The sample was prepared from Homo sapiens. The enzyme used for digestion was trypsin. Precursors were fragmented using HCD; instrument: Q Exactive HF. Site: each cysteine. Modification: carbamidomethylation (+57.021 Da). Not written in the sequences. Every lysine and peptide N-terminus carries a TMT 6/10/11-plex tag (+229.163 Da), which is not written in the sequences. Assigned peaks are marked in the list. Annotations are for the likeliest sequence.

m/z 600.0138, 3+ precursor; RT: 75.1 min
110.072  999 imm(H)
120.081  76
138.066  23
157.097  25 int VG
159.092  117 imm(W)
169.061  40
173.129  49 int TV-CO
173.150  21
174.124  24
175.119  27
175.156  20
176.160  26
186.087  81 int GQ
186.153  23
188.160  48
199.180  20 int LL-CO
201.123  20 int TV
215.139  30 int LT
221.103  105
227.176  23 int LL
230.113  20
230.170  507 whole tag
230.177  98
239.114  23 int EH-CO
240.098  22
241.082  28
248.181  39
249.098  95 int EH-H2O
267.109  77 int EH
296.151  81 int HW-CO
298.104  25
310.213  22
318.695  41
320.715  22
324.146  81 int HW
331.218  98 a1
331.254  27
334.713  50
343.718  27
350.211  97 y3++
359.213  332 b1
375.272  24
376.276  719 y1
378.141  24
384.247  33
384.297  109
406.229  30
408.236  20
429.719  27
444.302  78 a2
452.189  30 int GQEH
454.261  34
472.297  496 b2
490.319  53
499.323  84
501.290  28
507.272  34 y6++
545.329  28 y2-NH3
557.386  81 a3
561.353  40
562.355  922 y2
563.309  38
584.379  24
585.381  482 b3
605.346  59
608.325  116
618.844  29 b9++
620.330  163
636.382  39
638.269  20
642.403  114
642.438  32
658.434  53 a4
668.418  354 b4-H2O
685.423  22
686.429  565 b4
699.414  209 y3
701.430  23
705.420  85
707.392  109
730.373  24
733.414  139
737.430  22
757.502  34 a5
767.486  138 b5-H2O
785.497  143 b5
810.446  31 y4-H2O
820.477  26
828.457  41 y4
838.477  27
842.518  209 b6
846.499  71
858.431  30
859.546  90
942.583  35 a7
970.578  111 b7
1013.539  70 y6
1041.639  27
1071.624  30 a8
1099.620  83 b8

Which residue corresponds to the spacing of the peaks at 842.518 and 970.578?
The gap amounts to 128.060; the matching residue is glutamine (Q) at residue mass 128.059.

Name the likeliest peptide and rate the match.
ELLTVGQEHWK 0.99

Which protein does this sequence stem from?
Sorting nexin-9 (SNX9, Q9Y5X1), residues 415 to 425.